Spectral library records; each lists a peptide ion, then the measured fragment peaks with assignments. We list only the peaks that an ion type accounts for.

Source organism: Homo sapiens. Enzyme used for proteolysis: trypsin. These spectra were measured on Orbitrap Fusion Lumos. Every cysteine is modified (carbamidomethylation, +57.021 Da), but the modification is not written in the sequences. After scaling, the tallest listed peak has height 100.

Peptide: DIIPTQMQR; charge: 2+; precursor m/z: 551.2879
171.112	4	internal PT-CO
175.118	9	y1
199.107	3	internal PT
201.123	39	a2
229.117	28	b2
260.106	5	internal QM
380.691	26	y6^2
434.220	4	y3
437.235	3	y7^2
562.276	4	y4
663.324	12	y5
743.355	3	y6-NH3
760.375	100	y6
873.457	8	y7
Estimated probability: 0.99

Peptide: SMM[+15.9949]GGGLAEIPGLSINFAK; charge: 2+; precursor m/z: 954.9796
191.085	3	a2
205.064	4	internal M[+15.9949]G
218.149	2	y2
219.079	2	b2
268.165	2	internal IPG
319.108	4	internal M[+15.9949]GGG
348.105	3	b3-H2O
365.219	4	y3
366.115	3	b3
462.147	2	b5-H2O
462.236	3	y4-NH3
473.178	5	b6-CH4SO
479.260	12	y4
519.170	7	b6-H2O
537.180	3	b6
582.326	5	internal PGLSIN
586.269	4	b7-CH4SO
592.351	3	y5
622.273	5	a7
632.256	8	b7-H2O
650.266	3	b7
657.300	5	b8-CH4SO
679.378	12	y6
703.293	7	b8-H2O
721.305	3	b8
786.346	3	b9-CH4SO
832.334	5	b9-H2O
849.481	4	y8
850.341	7	b9
899.427	3	b10-CH4SO
929.506	6	y9-NH3
946.535	100	y9
963.430	3	b10
1059.619	19	y10
1188.661	14	y11
1259.698	22	y12
1372.783	5	y13
1543.841	6	y16
Estimated probability: 0.95

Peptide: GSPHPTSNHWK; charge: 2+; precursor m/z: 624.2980
129.102	4	y1-H2O
159.091	15	W immonium
224.101	10	b3-H2O
333.196	7	y2
351.176	16	a4
361.162	11	b4-H2O
379.173	21	b4
458.209	6	b9^2
537.244	20	internal PTSNH
552.268	5	y9^2
615.294	30	parent-H2O^2
723.319	10	internal PTSNHW
772.364	12	y6
778.346	6	b8
851.419	7	y7-H2O
852.403	16	y7-NH3
869.425	100	y7
915.400	13	b9
1006.476	9	y8
Estimated probability: 0.99